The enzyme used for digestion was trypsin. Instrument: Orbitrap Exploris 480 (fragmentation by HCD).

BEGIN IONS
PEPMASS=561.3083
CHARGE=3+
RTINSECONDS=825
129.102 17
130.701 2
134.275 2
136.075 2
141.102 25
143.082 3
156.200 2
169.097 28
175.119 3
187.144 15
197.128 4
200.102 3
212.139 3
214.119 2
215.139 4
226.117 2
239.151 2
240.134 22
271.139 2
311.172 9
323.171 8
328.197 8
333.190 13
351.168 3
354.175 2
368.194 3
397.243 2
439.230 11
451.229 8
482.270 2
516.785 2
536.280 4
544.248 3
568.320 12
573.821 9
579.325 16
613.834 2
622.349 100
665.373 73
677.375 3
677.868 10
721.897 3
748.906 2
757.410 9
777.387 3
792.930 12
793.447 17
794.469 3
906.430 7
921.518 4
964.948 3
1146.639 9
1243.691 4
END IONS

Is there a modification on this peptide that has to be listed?
No, none.

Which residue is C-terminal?
R, arginine.

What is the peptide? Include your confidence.
PAAAQPPQQKPPAQPR
Estimated confidence: very high, 99%
Other possibilities: -

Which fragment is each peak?
- 141.102: a2
- 143.082: internal AA
- 169.097: b2
- 175.119: y1
- 200.102: internal AQ
- 212.139: a3
- 214.119: internal AAA
- 226.117: internal QP
- 240.134: b3
- 271.139: internal AAQ
- 311.172: b4
- 323.171: internal QPP
- 333.190: y6^2
- 354.175: internal PQQ
- 368.194: internal AAQP
- 439.230: b5
- 451.229: internal QPPQ
- 482.270: internal PQQK
- 516.785: y9-NH3^2
- 536.280: b6
- 568.320: y5
- 573.821: y10^2
- 579.325: internal PPQQK
- 613.834: y11-NH3^2
- 622.349: y11^2
- 665.373: y6
- 677.868: y12-NH3^2
- 721.897: y13^2
- 748.906: y14-NH3^2
- 757.410: y14^2
- 792.930: y15^2
- 921.518: y8
- 1146.639: y10
- 1243.691: y11

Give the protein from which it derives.
Capsule polysaccharide export protein-like protein (Pden_2126, A1B3X4), residues 141 to 156.